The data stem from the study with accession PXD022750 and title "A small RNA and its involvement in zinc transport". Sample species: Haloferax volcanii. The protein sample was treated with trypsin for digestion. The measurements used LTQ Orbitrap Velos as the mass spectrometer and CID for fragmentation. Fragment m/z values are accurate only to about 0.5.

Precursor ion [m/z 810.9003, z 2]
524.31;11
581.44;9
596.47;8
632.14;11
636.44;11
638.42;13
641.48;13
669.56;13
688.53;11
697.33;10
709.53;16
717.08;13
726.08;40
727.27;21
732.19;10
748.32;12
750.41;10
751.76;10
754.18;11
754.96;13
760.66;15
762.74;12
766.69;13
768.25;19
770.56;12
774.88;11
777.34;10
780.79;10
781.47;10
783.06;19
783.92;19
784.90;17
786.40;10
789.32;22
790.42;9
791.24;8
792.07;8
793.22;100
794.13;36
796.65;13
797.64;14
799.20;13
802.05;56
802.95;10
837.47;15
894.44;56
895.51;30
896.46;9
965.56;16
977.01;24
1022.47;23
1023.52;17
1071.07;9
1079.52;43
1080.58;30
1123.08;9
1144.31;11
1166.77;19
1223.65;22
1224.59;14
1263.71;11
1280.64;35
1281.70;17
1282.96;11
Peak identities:
| m/z | ion |
|---|---|
| 636.44 | y6 |
| 750.41 | y7 |
| 837.47 | y8 |
| 894.44 | y9 |
| 965.56 | y10 |
| 1022.47 | y11 |
| 1079.52 | y12 |
| 1223.65 | y14 |
| 1280.64 | y15 |
| 697.33 | y16 2+ |
| 726.08 | y17 2+ |
| 524.31 | b7-H2O |
| 638.42 | b9-H2O |
| 802.05 | parent-H2O 2+ |
| 895.51 | y9 isotope |
| 1023.52 | y11 isotope |
| 1080.58 | y12 isotope |
| 1224.59 | y14 isotope |
| 1281.70 | y15 isotope |
Shortlist:
1. IGGLGGSGGAGSNTGTTTR (99%)
Mods: none | Chemical formula: C63H109N23O27 | Monoisotopic mass: 1619.7863 Da | Intensity explained: 41% | Bonds covered: 11 of 18 | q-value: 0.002 | Protein match: Uncharacterized protein (JK351_10455, A0A8T5CBN0) | Residues: 38-56 | Protein's organism: Haloferax volcanii | Precursor neutral mass: 1619.786 Da | Cleavage: one end was not made by the enzyme